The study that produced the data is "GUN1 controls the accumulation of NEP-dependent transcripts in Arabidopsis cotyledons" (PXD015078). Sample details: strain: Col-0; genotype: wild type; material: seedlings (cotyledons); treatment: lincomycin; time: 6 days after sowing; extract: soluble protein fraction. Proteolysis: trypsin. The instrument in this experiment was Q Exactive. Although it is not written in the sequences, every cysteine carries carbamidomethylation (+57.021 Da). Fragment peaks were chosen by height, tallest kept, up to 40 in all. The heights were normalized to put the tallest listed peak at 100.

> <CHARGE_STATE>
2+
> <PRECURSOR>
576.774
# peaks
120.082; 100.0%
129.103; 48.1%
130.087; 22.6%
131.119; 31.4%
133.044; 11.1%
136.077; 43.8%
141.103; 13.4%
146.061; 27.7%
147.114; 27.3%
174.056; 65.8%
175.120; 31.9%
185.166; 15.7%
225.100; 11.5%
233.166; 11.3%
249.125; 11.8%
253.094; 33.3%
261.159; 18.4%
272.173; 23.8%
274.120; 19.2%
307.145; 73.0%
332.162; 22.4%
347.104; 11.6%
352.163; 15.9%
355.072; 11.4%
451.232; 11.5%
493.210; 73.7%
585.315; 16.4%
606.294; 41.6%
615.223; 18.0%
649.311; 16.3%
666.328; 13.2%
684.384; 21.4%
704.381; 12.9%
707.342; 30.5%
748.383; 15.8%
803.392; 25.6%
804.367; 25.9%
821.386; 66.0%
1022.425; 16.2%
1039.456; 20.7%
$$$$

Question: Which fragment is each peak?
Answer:
- y1, 147.11
- y2, 307.15
- y4, 493.21
- y5, 606.29
- y6, 707.34
- y7, 821.39
- y8, 1039.46
- b2, 332.16
- y1-H2O, 129.10
- y1-NH3, 130.09
- y7-NH3, 804.37
- y8-NH3, 1022.43
- int. GEC, 347.10
- imm C(cam), 133.04

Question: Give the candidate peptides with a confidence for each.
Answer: LW[+31.9898]NTLGECK - 90%

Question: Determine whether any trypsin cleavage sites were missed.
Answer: No, none.

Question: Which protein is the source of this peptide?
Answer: Small ribosomal subunit protein RACK1z (RACK1A, O24456), residues 131 to 139 (other genes whose proteins hold it: 4).